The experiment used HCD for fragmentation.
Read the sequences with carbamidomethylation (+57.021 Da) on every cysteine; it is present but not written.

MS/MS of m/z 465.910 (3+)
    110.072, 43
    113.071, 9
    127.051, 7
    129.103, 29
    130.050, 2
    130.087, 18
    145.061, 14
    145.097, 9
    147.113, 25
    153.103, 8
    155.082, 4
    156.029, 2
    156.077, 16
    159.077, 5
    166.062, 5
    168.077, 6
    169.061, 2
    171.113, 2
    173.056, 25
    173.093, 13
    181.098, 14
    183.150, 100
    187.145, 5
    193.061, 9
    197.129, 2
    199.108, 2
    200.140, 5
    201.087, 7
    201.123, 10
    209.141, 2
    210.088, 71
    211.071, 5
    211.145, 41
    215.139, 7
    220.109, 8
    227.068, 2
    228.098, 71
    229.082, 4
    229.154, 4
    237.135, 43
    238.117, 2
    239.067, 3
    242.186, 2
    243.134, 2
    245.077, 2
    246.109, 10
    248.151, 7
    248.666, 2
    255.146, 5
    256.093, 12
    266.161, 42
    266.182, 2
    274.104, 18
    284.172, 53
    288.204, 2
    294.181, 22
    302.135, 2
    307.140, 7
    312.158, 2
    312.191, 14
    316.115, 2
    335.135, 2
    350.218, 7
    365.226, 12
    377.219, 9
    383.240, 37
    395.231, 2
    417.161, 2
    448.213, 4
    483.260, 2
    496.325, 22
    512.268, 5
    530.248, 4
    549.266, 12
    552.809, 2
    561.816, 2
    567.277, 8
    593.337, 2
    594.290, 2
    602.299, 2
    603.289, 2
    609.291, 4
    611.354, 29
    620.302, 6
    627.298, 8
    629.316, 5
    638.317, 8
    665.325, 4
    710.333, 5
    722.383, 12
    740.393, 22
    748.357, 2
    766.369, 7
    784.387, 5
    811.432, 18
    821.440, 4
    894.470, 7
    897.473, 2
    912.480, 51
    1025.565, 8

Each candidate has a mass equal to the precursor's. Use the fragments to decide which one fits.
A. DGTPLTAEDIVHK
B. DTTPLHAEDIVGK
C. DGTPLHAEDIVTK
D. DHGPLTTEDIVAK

Answer: A
Matches among the b and y ions: 13 for A, 3 for B, 6 for C and 2 for D.

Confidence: confident
Explained peaks: {"y2": 284.172, "y8": 912.480, "immonium H": 110.072, "y2-H2O": 266.161, "y3": 383.240, "y1-H2O": 129.103, "y5": 611.354, "b2": 173.056, "y1": 147.113, "y4": 496.325, "y6": 740.393, "TPL-H2O internal": 294.181, "y7": 811.432, "y1-NH3": 130.087, "b3": 274.104, "TPL internal": 312.191, "a2": 145.061, "y6-H2O": 722.383, "b3-H2O": 256.093, "a3": 246.109, "b7-H2O": 638.317, "PLTAED internal": 627.298, "b6-H2O": 567.277, "y9": 1025.565, "IVH internal": 350.218, "y8-H2O": 894.470, "AED internal": 316.115, "y5-H2O": 593.337, "TAE internal": 302.135, "y4++": 248.666, "y10++": 561.816, "y10-H2O++": 552.809, "TAED internal": 417.161}